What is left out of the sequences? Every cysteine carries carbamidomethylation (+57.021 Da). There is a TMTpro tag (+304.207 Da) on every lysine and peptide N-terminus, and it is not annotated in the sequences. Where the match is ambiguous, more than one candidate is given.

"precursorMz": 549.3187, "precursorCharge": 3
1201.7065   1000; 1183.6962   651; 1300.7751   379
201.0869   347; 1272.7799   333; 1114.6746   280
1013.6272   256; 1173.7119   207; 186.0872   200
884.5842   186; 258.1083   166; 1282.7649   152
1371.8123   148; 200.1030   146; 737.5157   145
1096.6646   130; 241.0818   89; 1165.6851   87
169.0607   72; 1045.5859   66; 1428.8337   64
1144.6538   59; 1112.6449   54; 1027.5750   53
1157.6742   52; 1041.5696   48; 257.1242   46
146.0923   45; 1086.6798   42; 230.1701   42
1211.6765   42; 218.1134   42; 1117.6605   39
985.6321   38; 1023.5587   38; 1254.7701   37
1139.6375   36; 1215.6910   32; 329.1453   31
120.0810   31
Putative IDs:
1. KFETSVAGQA (very strong, 99%)
Modified residues: only the fixed ones
Calculated monoisotopic mass: 1644.9332 Da
Mass error: +0.6 ppm
Bonds covered: 8 of 9
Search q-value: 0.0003
Residues the ladder does not order: Q9-A10
Ions assigned:
120.08 → Imm-F
186.09 → int(GQ)
200.10 → y2-18
201.09 → y2-17
218.11 → y2
257.12 → y3-18
258.11 → y3-17
329.15 → y4-17
737.52 → b1
884.58 → b2
985.63 → a3
1013.63 → b3
1086.68 → a4
1096.66 → b4-18
1114.67 → b4
1173.71 → a5
1183.70 → b5-18
1201.71 → b5
1272.78 → a6
1282.76 → b6-18
1300.78 → b6
1371.81 → b7
1428.83 → b8

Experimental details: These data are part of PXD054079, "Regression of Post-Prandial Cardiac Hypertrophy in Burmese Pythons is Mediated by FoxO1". Organism: Python bivittatus. Peptides were produced with trypsin as the protease. The mass spectrometer was Q Exactive HF-X. The peak lists were processed by MaxQuant, which moves fragments of known charge to their 1+ m/z.